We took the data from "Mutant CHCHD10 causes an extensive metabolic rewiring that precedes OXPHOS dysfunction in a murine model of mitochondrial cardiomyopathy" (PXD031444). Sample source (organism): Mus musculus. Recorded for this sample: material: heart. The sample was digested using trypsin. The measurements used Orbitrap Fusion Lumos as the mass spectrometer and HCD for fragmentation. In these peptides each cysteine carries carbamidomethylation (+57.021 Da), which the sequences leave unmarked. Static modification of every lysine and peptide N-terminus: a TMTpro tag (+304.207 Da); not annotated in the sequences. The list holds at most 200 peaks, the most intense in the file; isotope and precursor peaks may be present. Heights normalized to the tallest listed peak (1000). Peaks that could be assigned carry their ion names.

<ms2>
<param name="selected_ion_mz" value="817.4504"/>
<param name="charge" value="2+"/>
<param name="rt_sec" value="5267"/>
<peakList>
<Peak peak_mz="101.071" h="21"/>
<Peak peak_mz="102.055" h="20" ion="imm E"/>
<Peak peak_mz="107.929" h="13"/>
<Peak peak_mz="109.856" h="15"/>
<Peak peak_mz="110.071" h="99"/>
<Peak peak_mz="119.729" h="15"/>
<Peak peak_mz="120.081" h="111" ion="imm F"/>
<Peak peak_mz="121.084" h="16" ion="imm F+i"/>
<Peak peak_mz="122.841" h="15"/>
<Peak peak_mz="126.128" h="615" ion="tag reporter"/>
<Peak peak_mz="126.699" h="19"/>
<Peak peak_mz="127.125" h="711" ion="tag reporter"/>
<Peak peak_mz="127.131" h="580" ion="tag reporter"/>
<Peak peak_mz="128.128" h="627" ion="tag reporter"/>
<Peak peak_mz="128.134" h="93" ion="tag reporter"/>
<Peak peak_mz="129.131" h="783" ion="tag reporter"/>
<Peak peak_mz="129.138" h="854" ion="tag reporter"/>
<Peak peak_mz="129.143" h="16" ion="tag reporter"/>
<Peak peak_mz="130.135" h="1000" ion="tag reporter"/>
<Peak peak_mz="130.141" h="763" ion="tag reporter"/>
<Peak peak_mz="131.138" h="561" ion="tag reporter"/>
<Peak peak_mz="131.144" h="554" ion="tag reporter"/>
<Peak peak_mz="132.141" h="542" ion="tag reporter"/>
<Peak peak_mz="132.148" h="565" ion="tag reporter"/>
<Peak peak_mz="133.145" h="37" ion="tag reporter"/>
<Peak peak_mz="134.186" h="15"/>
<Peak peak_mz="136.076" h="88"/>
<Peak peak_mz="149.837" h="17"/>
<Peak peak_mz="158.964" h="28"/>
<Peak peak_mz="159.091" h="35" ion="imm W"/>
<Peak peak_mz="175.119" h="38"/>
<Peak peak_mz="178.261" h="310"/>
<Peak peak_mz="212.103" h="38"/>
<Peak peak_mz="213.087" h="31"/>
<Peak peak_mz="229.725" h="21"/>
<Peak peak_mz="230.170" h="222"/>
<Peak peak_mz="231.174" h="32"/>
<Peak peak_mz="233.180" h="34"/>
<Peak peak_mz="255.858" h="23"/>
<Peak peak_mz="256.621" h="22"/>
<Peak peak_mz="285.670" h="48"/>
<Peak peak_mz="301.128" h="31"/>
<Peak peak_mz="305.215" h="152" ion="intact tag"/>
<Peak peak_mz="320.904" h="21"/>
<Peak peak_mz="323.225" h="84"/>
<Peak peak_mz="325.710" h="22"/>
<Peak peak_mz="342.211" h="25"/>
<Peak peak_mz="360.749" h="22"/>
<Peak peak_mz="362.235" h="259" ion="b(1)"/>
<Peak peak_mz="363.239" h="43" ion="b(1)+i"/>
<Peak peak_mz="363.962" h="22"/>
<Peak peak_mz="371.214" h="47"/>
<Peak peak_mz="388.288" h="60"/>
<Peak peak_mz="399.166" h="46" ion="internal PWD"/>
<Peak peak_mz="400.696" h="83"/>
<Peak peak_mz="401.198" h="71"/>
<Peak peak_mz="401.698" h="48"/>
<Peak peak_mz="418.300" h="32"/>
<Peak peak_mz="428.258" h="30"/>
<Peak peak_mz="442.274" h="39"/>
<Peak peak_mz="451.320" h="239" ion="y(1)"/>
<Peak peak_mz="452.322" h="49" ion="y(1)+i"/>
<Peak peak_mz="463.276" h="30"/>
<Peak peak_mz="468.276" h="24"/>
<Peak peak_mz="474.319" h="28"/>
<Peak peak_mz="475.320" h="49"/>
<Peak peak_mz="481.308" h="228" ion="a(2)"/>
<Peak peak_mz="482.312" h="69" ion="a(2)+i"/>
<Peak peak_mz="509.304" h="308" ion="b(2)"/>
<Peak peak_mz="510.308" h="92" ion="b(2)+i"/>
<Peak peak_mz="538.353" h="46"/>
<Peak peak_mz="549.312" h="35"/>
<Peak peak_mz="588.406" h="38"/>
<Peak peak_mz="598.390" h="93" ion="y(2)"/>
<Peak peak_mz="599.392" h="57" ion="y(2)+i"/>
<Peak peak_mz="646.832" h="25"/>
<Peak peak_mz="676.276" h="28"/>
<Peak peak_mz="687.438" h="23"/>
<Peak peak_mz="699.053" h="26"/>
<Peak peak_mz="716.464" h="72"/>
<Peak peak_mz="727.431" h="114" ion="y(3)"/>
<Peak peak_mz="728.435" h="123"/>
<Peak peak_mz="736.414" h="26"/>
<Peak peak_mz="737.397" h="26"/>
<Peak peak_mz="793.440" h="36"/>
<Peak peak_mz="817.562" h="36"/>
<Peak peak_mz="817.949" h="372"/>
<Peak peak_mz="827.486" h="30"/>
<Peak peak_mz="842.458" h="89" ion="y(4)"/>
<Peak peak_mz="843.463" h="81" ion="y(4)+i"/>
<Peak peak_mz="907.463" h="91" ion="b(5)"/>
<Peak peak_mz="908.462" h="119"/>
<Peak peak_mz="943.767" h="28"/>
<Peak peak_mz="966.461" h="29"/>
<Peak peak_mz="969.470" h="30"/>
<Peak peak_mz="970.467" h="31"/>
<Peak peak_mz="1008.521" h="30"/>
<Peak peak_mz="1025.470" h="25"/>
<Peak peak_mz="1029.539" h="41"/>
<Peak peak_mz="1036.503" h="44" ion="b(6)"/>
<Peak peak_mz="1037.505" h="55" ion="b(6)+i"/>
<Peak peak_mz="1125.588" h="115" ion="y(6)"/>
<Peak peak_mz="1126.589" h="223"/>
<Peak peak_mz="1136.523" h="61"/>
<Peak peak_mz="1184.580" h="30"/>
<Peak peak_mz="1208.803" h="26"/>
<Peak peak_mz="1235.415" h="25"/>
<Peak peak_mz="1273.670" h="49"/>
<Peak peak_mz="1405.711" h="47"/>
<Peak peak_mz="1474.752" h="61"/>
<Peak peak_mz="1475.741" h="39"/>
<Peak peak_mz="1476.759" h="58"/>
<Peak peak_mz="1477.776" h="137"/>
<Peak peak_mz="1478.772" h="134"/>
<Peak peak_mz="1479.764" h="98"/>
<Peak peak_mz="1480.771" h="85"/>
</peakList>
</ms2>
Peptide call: GFPWDEFK, probability 99%
Error: +4.0 ppm
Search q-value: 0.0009
Protein match: FAS-associated factor 1 (Faf1, P54731)
Species: Mus musculus